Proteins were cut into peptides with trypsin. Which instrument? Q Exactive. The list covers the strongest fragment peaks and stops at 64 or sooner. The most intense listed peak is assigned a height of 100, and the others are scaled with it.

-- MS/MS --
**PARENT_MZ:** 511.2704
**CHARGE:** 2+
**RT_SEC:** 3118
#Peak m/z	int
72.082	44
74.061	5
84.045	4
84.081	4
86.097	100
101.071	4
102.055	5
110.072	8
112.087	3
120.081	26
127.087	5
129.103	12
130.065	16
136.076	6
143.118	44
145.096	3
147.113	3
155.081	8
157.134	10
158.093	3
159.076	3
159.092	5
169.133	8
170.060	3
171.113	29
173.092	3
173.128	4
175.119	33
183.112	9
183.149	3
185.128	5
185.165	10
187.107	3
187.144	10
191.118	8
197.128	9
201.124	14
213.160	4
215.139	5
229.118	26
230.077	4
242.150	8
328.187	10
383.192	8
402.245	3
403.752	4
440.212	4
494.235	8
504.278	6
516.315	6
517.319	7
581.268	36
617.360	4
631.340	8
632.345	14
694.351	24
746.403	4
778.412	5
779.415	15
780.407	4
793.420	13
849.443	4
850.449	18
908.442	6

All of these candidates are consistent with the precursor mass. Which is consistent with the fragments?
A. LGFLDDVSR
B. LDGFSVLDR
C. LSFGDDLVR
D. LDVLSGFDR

The peptide is LDVLSGFDR (D). b and y ions matched in the spectrum: 3 for A, 4 for B, 3 for C and 8 for D.

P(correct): 0.99
Interpreted peaks: imm. L/I at 86.097, imm. V at 72.082, y5 at 581.268, y1 at 175.119, b2 at 229.118, imm. F at 120.081, y6 at 694.351, a2 at 201.124, y7 at 793.420, b3 at 328.187, int VL-CO at 185.165, y4 at 494.235, y8 at 908.442, int VL at 213.160, imm. R-NH3 at 112.087, y1-NH3 at 158.093